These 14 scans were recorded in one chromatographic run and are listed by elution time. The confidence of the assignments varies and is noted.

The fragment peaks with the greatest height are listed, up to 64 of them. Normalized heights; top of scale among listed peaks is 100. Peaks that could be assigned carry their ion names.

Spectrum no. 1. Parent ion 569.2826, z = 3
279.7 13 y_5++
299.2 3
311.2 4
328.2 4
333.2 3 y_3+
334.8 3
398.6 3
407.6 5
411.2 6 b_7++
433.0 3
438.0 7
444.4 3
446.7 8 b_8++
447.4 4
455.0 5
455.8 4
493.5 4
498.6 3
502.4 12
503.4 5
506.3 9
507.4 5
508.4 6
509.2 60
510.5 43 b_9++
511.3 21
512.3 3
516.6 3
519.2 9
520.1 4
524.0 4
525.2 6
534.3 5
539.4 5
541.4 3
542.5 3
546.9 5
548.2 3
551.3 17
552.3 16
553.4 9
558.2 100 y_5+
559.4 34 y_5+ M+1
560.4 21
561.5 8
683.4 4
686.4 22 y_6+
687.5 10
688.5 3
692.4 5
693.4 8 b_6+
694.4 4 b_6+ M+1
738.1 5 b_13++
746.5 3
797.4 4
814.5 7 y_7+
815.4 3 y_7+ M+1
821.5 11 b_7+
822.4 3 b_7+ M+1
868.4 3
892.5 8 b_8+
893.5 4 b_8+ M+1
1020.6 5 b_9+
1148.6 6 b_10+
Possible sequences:
  AN[+0.9840]QHLQQAQQPQTGR	50%
  ANQHLQ[+0.9840]QAQQPQTGR	20%
  ANQ[+0.9840]HLQQAQQPQTGR	20%
  ANQHLQQ[+0.9840]AQQPQTGR	5%

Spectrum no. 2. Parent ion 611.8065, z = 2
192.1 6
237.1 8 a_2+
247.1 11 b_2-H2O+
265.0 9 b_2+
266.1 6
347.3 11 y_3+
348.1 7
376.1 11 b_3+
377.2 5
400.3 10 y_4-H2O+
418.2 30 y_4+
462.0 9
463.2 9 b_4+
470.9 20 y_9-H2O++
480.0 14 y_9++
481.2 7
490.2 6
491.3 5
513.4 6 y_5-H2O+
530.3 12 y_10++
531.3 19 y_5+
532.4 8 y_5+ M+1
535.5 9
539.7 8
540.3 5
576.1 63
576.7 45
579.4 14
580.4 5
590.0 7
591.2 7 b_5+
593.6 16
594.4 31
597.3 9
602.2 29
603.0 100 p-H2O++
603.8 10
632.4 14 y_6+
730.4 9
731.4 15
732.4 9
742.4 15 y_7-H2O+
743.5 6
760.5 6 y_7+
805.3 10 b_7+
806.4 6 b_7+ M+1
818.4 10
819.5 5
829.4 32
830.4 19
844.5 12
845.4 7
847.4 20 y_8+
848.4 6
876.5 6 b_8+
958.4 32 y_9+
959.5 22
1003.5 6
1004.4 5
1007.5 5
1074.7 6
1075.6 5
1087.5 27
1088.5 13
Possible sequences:
  YTE[-18.0106]SQTIATAR	60%
  YTES[-18.0106]QTIATAR	25%
  YTESQT[-18.0106]IATAR	5%

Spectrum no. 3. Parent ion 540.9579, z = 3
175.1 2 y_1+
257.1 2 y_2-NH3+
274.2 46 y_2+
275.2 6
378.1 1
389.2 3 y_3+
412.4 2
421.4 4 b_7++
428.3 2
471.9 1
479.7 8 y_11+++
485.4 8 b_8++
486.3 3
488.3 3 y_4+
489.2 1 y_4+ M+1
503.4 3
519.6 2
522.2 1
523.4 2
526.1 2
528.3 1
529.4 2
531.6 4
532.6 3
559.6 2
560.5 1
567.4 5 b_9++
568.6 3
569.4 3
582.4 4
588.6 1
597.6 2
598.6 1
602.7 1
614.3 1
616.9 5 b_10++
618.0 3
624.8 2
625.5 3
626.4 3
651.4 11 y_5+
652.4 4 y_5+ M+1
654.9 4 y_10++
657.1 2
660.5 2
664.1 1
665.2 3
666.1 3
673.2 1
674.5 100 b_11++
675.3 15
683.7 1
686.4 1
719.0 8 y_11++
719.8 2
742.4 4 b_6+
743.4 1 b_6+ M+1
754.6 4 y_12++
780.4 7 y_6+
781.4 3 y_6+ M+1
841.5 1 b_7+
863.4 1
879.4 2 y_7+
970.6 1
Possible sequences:
  LAKDE[+57.0215]KVEYVDVR	25%
  LAKDEK[+57.0215]VEYVDVR	20%
  LAK[+57.0215]DEKVEYVDVR	15%
  LAKD[+57.0215]EKVEYVDVR	10%

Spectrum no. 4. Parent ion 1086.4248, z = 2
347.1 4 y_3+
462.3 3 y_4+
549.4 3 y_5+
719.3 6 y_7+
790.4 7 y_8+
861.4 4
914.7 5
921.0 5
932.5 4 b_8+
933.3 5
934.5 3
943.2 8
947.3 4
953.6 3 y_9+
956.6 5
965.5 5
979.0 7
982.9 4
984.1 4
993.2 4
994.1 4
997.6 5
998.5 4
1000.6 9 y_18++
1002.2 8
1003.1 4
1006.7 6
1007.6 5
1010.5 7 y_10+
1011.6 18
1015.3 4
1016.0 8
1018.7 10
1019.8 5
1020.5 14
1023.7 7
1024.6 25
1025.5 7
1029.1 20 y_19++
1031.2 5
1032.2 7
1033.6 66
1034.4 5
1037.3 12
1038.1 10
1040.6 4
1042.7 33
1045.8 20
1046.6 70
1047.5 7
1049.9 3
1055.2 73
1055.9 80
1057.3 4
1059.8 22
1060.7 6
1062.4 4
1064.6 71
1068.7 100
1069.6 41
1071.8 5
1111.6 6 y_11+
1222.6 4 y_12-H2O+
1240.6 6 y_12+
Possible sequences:
  DGAPLM[+15.9949]YDETGYAGLSDTAR + an iron(III) ion in place of three protons (+52.911 Da) (site open)	40%

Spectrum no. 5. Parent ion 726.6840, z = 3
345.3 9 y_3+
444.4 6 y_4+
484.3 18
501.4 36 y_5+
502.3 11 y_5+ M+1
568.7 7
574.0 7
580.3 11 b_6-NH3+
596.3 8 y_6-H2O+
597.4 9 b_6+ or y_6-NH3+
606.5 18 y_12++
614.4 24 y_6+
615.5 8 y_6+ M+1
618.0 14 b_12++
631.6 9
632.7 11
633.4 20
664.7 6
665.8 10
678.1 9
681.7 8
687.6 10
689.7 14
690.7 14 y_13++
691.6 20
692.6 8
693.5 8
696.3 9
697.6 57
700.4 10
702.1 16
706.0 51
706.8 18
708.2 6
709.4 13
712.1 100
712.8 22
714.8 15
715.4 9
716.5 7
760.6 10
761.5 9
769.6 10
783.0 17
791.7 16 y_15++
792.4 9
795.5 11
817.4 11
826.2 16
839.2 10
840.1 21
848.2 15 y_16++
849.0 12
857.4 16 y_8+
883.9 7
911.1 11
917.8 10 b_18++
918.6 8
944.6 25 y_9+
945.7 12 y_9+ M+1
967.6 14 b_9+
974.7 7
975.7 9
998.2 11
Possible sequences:
  LANNAITTDPAVSQDLGVIGR plus an iron(III) ion in place of three protons (+52.911 Da), site not determined	90%

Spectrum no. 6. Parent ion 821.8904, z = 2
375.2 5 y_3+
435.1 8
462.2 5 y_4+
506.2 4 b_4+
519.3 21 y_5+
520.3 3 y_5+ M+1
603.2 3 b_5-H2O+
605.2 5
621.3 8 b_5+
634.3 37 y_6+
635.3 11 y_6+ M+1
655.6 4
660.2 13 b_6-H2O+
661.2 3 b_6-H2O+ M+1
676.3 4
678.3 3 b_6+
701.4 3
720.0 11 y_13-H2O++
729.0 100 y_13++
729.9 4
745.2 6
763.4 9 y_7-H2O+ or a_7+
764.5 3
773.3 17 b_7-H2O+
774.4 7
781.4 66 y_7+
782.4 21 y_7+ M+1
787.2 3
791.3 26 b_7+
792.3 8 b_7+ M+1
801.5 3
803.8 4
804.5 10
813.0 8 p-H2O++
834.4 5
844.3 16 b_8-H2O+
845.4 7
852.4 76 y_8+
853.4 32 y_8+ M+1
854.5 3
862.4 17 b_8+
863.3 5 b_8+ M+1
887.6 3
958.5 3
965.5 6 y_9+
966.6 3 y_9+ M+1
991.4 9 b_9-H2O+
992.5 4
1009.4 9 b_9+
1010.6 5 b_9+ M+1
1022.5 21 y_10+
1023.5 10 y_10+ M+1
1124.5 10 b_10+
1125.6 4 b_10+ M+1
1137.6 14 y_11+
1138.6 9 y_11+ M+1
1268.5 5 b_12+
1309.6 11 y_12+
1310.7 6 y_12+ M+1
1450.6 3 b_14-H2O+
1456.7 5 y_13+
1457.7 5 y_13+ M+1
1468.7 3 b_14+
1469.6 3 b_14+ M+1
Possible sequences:
  SVFD[+57.0215]DGLAFDGSSIR	90%

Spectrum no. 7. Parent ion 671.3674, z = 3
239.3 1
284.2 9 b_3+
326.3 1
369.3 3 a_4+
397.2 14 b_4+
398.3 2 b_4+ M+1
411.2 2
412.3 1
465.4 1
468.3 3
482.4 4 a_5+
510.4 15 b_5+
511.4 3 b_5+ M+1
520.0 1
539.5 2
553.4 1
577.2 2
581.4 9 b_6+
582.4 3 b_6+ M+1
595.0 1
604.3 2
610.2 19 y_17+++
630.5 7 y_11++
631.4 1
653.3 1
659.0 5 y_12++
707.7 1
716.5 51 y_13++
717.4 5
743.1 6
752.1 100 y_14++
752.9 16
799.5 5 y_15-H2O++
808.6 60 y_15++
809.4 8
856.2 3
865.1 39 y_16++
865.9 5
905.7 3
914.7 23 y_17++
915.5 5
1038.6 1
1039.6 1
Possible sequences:
  AIVLLAN[+0.9840]GADTYAHELLAR	98%

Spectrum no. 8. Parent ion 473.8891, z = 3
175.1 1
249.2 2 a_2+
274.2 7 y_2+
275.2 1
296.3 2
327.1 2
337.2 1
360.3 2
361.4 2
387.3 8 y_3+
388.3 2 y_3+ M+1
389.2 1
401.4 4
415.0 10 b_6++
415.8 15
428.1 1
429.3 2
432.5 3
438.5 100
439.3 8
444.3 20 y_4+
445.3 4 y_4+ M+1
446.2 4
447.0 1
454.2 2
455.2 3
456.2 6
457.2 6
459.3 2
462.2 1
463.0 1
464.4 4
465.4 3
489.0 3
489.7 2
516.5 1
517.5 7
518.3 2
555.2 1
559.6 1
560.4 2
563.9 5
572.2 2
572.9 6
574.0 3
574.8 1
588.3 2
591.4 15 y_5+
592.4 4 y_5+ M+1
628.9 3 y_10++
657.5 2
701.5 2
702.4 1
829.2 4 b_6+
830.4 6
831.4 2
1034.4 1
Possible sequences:
  YLEQLEFGLVR + an iron(III) ion in place of three protons (+52.911 Da) (site open)	90%

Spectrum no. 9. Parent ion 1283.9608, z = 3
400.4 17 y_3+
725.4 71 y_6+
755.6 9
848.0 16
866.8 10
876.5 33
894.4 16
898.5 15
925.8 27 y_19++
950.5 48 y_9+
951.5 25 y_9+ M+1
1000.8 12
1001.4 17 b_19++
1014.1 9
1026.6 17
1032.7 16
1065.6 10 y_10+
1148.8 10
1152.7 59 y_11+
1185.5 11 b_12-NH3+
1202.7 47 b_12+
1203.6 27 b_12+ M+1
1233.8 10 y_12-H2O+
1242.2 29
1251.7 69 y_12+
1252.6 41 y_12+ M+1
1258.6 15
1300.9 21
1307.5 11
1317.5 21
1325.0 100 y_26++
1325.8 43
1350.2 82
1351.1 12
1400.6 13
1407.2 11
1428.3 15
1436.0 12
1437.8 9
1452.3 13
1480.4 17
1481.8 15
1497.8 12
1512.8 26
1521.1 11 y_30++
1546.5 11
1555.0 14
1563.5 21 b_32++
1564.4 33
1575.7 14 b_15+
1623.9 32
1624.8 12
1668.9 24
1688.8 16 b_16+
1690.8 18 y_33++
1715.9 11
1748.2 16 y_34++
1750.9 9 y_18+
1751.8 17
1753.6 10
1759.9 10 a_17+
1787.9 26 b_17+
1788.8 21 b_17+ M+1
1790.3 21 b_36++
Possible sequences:
  GIANDPNQN[+0.9840]GGYPEFLVNVVGANGTVVSDGPAPLDQPR	60%
  GIANDPN[+0.9840]QNGGYPEFLVNVVGANGTVVSDGPAPLDQPR	5%
  GIAN[+0.9840]DPNQNGGYPEFLVNVVGANGTVVSDGPAPLDQPR	5%

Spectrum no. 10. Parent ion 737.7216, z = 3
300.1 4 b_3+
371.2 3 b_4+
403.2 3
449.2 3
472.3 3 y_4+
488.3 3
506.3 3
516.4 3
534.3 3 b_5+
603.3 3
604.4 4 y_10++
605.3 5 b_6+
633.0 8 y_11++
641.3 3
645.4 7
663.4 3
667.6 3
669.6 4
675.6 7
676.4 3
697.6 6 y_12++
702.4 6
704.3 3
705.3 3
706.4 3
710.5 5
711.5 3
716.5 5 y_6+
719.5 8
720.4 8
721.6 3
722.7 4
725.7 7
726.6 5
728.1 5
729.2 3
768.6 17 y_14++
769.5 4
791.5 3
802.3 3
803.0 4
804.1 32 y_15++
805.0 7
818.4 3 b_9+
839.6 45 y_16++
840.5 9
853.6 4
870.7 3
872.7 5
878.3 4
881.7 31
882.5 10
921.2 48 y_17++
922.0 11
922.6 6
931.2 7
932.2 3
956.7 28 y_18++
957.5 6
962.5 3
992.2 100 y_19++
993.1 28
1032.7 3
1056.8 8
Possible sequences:
  VEAAYAAAAEGALH[+57.0215]LEDILAR	50%
  VEAAYAAAAEGALHLE[+57.0215]DILAR	10%
  VEAAYAAAAEGALHLED[+57.0215]ILAR	5%

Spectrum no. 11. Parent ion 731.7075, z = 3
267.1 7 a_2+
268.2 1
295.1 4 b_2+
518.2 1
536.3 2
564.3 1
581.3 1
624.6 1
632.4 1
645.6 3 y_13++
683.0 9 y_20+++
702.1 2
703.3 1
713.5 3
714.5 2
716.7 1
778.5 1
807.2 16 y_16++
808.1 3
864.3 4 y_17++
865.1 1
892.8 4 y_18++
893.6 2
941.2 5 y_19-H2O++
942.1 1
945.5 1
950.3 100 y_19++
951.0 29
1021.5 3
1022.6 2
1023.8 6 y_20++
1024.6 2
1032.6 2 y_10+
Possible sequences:
  FFN[+0.9840]GNPILGTVSGGLEHFTGK	70%
  FFNGN[+0.9840]PILGTVSGGLEHFTGK	15%

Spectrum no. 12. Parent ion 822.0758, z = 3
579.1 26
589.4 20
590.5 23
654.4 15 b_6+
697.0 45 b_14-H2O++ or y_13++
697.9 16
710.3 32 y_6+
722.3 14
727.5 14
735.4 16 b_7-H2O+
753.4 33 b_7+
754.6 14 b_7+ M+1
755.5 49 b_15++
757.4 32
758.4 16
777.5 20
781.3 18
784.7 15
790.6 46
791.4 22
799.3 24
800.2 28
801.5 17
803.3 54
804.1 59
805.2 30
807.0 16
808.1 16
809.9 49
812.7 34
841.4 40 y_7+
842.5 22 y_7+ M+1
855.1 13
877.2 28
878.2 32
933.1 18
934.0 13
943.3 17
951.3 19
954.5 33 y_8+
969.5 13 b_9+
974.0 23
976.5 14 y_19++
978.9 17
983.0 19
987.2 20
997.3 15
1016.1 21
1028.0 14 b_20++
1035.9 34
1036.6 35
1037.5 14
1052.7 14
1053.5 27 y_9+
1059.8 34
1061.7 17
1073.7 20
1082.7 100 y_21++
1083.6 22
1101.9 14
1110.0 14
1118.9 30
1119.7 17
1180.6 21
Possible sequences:
  WLPDAAVESTPATAVLMMAVM[+15.9949]DK via the M+1 peak	80%
  WLPDAAVESTPATAVLMM[+15.9949]AVMDK via the M+1 peak	20%

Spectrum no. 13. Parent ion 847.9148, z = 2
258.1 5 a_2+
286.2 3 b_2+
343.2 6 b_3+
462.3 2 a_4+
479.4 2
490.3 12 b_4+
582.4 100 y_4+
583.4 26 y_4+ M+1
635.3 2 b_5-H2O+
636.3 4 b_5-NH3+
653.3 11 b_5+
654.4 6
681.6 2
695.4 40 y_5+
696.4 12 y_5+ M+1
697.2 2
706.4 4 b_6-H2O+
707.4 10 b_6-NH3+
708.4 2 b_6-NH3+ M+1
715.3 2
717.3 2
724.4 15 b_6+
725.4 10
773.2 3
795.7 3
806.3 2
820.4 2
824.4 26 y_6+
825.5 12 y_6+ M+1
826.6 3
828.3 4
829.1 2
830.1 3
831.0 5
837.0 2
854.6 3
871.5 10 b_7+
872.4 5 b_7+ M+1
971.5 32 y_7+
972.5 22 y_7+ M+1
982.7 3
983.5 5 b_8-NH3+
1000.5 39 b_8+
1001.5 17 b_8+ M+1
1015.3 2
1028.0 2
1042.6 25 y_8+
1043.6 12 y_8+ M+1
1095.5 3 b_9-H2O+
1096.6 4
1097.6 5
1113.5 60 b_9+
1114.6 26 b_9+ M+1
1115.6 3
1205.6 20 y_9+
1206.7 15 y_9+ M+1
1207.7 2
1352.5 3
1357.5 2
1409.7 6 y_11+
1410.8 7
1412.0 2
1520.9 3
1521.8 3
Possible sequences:
  [+57.0215]-DLGFYAFELPFYR	65%
  D[+57.0215]LGFYAFELPFYR	5%

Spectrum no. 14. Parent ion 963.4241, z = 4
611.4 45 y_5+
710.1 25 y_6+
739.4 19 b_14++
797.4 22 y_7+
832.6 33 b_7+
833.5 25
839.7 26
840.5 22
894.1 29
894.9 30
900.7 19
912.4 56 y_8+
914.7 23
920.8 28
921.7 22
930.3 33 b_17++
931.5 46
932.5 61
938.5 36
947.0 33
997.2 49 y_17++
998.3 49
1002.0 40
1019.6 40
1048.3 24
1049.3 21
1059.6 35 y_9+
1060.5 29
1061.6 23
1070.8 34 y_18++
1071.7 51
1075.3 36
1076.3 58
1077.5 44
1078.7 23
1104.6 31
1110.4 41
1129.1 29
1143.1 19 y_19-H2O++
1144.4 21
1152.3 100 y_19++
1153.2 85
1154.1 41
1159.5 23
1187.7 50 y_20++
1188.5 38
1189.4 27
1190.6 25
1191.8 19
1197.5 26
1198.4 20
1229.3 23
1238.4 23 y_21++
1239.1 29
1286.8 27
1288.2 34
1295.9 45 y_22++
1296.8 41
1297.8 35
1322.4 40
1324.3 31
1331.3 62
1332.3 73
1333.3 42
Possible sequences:
  KAENYLISTGIADTAYFGAEAEFYIFDSVSFDSR + an iron(III) ion in place of three protons (+52.911 Da) (site open)	40%

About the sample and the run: organism=Mycobacterium tuberculosis variant bovis BCG. The proteomes of membrane vesicles (extracellular vesicles) from Mycobacterium bovis BCG were compared between two culture conditions: static culture in Sauton's medium, used for vaccine production, and planktonic culture in Mueller-Hinton II broth. Two samples came from each condition. Sample details: strain: BCG; material: membrane vesicles; extract: SDS-PAGE in-gel tryptic digest. The proteins underwent trypsin digestion. The instrument in this experiment was LTQ Orbitrap Velos Pro. MS2 resolution: low (0.5 m/z tolerance).